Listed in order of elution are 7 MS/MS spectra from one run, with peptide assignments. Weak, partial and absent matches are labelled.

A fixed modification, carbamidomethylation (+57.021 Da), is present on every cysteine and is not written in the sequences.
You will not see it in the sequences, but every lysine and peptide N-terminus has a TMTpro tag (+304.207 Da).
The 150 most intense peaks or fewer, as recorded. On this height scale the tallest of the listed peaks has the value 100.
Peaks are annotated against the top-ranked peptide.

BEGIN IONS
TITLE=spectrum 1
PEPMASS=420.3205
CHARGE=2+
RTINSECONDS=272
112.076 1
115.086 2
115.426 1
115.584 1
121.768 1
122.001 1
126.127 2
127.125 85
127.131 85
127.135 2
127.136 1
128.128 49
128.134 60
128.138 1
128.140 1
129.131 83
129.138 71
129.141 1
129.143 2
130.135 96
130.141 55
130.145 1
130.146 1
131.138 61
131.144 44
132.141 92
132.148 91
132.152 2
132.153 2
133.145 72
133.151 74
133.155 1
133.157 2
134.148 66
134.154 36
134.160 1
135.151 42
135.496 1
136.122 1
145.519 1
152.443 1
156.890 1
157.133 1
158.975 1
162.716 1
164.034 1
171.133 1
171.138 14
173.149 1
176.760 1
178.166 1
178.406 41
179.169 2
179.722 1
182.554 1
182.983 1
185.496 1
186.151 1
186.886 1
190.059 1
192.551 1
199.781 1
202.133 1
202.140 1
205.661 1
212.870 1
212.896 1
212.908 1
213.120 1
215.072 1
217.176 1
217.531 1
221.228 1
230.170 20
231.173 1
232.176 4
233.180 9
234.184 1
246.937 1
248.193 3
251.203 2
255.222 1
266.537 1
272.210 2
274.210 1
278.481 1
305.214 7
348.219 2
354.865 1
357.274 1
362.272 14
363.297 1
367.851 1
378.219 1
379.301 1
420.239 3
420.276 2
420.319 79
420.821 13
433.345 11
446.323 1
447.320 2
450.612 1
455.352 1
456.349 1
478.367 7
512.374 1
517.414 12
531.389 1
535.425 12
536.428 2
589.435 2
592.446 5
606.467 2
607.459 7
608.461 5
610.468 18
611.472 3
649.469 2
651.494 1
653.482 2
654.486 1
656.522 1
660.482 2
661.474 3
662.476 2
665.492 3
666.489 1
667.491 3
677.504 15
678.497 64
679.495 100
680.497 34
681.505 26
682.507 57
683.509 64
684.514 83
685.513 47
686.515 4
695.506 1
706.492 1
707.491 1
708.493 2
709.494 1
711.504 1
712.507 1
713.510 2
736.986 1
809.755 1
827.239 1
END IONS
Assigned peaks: none made
First choice: no confident match

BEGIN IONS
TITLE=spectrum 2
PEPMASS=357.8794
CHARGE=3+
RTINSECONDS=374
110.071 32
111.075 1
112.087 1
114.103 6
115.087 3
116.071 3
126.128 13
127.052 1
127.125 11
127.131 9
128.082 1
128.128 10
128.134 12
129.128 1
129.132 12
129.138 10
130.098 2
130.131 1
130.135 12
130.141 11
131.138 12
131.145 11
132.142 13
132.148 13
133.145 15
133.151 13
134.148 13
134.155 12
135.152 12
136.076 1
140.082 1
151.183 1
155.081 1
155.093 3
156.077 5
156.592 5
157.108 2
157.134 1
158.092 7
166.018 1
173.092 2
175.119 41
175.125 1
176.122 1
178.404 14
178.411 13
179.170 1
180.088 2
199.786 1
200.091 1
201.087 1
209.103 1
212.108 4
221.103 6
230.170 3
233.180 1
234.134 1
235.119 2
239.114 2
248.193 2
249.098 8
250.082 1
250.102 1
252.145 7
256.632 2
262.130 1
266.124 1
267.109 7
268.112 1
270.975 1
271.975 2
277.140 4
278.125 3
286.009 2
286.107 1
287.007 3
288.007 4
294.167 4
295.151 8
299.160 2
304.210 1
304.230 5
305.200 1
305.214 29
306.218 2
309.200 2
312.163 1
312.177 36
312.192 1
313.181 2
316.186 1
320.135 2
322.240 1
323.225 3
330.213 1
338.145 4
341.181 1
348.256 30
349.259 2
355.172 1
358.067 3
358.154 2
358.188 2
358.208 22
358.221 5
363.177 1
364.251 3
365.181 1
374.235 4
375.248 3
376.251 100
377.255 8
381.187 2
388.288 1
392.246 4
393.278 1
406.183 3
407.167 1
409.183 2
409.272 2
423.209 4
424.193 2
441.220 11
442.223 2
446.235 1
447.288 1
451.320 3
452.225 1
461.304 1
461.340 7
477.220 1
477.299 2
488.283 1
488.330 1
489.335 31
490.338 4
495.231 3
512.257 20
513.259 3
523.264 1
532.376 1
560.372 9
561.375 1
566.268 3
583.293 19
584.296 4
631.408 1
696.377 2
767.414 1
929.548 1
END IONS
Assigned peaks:
175.12,y1+
312.18,y2+
156.59,y2++
441.22,y3+
512.26,y4+
256.63,y4++
583.29,y5+
696.38,y6+
376.25,b1+
489.34,b2+
560.37,b3+
631.41,b4+
157.11,y1-H2O+
158.09,y1-NH3+
294.17,y2-H2O+
295.15,y2-NH3+
423.21,y3-H2O+
424.19,y3-NH3+
212.11,y3-H2O++
495.23,y4-NH3+
566.27,y5-NH3+
348.26,a1+
461.34,a2+
532.38,a3+
173.09,int(AE-CO)
201.09,int(AE)
239.11,int(EH-CO)
249.10,int(EH-H2O)
267.11,int(EH)
320.14,int(AEH-H2O)
338.15,int(AEH)
409.18,int(AAEH)
110.07,immonium H
112.09,immonium R-NH3
305.21,intact tag
126.13,tag reporter
127.13,tag reporter
127.13,tag reporter
128.13,tag reporter
128.13,tag reporter
129.13,tag reporter
129.13,tag reporter
129.14,tag reporter
130.13,tag reporter
130.14,tag reporter
130.14,tag reporter
131.14,tag reporter
131.15,tag reporter
132.14,tag reporter
132.15,tag reporter
133.15,tag reporter
133.15,tag reporter
134.15,tag reporter
134.16,tag reporter
135.15,tag reporter
111.08,immonium H isotope
176.12,y1+ isotope
250.10,int(EH-H2O) isotope
268.11,int(EH) isotope
306.22,intact tag isotope
313.18,y2+ isotope
349.26,a1+ isotope
377.26,b1+ isotope
442.22,y3+ isotope
490.34,b2+ isotope
513.26,y4+ isotope
561.38,b3+ isotope
584.30,y5+ isotope
First choice: AIAAEHR
Confidence: good
Also possible: n/a

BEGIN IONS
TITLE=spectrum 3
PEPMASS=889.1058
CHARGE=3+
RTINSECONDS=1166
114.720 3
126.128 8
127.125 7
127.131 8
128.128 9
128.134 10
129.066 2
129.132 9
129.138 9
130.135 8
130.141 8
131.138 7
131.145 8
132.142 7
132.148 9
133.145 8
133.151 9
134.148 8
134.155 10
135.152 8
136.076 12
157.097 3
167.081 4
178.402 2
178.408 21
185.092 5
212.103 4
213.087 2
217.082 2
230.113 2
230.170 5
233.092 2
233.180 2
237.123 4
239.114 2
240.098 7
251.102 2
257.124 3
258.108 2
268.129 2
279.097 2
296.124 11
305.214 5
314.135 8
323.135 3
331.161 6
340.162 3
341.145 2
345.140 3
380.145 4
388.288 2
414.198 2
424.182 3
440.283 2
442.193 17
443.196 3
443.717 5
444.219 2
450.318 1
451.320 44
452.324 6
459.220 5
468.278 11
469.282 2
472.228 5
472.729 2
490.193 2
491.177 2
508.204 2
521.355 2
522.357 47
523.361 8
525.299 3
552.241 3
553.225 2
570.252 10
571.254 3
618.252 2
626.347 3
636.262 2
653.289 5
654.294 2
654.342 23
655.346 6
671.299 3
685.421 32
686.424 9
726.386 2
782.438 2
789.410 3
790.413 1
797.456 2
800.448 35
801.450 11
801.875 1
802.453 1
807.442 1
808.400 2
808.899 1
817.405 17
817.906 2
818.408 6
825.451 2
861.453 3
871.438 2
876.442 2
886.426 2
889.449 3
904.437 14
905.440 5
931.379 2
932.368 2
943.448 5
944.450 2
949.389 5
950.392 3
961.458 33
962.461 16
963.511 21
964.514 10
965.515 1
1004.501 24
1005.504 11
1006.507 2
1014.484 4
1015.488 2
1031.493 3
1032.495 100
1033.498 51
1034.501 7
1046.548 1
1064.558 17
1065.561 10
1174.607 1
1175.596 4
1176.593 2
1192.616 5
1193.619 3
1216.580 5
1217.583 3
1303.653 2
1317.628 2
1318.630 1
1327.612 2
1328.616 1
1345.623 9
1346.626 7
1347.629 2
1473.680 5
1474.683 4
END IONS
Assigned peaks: none made
First choice: not identified

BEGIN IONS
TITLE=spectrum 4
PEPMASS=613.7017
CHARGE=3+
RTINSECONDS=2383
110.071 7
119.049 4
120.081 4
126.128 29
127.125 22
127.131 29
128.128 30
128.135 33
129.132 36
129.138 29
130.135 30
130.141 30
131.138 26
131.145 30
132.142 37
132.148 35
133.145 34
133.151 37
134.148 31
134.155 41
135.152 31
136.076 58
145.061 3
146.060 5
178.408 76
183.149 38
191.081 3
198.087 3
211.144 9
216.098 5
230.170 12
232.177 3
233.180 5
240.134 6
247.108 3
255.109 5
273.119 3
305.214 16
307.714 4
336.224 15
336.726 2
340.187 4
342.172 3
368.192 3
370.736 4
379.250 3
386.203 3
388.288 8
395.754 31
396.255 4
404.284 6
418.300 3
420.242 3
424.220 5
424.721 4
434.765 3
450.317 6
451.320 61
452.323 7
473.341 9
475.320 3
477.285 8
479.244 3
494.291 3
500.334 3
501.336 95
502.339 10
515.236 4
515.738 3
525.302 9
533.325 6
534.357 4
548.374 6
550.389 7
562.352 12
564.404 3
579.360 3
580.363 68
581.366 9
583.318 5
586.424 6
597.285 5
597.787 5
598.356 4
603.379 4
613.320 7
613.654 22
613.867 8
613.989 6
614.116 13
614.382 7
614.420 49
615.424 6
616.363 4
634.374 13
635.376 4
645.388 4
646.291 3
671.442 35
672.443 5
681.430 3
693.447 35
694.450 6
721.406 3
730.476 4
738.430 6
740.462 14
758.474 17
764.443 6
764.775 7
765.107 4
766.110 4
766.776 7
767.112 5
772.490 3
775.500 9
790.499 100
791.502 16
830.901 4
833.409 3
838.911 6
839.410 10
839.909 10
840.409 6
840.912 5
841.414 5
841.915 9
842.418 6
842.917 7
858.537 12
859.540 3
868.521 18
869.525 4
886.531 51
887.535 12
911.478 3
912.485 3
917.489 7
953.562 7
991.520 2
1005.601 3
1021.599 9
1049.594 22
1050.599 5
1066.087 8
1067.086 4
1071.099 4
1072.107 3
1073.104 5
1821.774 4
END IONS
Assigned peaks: none made
First choice: no reliable match

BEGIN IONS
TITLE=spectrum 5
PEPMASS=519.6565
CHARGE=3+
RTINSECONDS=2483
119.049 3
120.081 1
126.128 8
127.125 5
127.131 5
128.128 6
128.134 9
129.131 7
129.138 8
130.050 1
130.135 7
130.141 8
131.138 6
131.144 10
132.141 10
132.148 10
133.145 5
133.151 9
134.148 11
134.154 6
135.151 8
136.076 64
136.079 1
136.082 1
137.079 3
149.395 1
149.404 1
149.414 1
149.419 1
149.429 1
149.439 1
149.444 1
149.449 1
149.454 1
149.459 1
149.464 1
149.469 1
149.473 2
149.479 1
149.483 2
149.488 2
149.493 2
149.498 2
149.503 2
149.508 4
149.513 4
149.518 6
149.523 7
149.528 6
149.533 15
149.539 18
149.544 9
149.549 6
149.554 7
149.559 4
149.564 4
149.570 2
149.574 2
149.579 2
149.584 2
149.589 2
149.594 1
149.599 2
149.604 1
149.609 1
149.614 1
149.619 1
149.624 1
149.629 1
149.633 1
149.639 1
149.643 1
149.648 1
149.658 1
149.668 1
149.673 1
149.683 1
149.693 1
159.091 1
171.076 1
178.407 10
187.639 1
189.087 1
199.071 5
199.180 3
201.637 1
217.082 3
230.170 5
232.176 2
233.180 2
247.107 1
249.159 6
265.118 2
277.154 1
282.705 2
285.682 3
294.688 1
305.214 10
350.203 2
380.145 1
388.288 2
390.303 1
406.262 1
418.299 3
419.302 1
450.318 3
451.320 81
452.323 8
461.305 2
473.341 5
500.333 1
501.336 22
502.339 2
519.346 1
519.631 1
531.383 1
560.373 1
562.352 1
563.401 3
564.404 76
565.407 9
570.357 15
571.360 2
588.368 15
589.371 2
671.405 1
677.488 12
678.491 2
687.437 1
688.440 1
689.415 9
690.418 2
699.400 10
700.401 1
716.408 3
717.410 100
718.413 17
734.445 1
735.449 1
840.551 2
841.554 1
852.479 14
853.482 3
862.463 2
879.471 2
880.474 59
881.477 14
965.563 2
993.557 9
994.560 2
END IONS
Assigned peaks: none made
First choice: unidentified

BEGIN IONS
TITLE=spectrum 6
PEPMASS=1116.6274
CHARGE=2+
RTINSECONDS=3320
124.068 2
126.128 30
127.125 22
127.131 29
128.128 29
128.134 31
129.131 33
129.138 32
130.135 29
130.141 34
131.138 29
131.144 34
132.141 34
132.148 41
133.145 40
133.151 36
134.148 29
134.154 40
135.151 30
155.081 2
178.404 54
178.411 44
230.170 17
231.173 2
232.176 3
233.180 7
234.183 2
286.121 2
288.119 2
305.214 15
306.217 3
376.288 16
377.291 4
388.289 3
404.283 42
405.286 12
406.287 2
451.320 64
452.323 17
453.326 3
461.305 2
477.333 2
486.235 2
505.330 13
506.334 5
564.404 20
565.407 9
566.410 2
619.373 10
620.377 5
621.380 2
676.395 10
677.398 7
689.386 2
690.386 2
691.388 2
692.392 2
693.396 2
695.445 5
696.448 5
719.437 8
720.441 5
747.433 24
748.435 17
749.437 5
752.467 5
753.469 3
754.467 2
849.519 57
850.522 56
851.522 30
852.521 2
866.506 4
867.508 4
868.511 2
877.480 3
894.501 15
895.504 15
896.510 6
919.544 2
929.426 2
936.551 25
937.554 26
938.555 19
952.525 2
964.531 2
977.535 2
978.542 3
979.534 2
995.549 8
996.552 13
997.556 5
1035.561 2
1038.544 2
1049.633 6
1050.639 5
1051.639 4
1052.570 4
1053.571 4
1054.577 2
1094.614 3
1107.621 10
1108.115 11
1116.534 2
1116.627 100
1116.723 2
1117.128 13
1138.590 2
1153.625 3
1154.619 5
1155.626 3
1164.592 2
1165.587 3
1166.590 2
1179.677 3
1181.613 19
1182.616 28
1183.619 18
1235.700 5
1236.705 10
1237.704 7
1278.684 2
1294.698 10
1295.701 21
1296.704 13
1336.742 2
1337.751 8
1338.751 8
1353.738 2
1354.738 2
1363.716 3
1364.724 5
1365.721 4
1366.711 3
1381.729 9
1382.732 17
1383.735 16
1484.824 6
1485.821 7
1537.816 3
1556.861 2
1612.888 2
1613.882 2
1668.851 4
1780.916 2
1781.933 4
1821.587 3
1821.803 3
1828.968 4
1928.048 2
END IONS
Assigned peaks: none made
First choice: unassigned
A peptide near this m/z would explain some peaks: VTNGAFTGEISPGMIK, charge 2, m/z 1115.63; its peaks: y1+ 451.32, b2+ 505.33, y2+ 564.40, b3+ 619.37, b4+ 676.40, y3+ 695.45, b5+ 747.43, y4+ 752.47, y5+ 849.52, b6+ 894.50, y6+ 936.55, b7+ 995.55, y7+ 1049.63, b8+ 1052.57, b9+ 1181.61, y9+ 1235.70, b10+ 1294.70, y10+ 1336.74, b11+ 1381.73

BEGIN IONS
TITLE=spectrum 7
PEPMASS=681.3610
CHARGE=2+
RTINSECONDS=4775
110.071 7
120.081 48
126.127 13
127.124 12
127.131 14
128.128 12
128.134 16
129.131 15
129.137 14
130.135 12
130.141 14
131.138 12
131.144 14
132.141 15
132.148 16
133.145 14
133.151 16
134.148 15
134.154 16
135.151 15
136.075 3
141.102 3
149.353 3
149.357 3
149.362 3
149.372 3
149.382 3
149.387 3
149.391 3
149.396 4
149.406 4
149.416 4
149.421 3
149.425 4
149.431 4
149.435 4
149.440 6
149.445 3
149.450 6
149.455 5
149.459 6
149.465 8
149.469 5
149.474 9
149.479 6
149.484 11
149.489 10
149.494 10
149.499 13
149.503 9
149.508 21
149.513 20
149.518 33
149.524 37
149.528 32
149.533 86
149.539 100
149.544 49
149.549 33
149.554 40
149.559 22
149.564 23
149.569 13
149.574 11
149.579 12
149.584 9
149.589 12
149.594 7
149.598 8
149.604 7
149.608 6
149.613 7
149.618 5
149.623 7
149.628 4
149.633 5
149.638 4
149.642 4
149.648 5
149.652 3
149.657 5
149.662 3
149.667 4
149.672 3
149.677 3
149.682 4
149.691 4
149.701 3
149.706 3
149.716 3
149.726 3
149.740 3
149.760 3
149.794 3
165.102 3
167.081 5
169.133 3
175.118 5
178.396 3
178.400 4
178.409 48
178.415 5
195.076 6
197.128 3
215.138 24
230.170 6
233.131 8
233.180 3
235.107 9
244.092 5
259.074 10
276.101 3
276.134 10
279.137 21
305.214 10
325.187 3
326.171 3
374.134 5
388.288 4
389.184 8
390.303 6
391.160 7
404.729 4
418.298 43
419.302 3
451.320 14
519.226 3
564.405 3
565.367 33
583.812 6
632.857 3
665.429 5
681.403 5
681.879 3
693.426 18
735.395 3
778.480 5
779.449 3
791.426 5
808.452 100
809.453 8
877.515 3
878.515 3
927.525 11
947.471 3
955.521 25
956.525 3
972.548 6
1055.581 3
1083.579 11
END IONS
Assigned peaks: none made
First choice: none found

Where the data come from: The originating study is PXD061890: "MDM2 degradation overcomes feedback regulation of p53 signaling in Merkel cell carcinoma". Organism(s): Homo sapiens. The study tests whether degrading MDM2 (KTX-049, KT-253) activates p53 more potently than inhibiting it (DS-3032) in Merkel cell carcinoma. In this dataset, virus-positive MCC cell lines MKL-1 and WaGa were treated in triplicate with DMSO, KTX-049 or DS-3032 for 1 or 24 h. Their proteomes were profiled by TMT multiplexing, with each run being one fraction of a cell-line plex. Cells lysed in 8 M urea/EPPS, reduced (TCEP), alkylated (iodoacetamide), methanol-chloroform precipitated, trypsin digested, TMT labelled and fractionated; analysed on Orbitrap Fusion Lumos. Digestion protease: trypsin. Acquired on Orbitrap Fusion Lumos with HCD.